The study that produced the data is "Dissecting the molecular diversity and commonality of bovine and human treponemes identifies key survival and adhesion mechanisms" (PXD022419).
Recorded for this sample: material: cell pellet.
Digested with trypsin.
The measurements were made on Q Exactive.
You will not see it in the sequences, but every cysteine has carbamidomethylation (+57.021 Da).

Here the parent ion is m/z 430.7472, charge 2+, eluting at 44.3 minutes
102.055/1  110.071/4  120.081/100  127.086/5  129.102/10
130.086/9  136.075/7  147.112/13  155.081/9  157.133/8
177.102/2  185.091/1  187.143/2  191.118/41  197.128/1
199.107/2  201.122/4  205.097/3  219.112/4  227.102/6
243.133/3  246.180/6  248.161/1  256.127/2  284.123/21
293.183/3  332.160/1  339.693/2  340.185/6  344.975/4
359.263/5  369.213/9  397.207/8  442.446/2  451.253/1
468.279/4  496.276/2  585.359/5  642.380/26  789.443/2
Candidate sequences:
* AFGPELVK [99%]
PTMs: none
Error: -0.6 ppm
Protein match: Uncharacterized protein (HMPREF9195_01959, A0AA87NQQ5)
Protein positions: 30-37
Measured neutral mass: 859.480 Da
Residues whose order the peaks leave open: P4-E5
Annotation: 147.112 [y1], 246.180 [y2], 359.263 [y3], 585.359 [y5], 293.183 [y5^2], 642.380 [y6], 789.443 [y7], 219.112 [b2], 129.102 [y1-H2O], 130.086 [y1-NH3], 191.118 [a2], 127.086 [int. GP-CO], 155.081 [int. GP], 177.102 [int. FG-CO], 199.107 [int. PE-CO], 205.097 [int. FG], 227.102 [int. PE], 243.133 [int. EL], 284.123 [int. GPE], 340.185 [int. PEL], 397.207 [int. GPEL], 102.055 [immonium E], 120.081 [immonium F]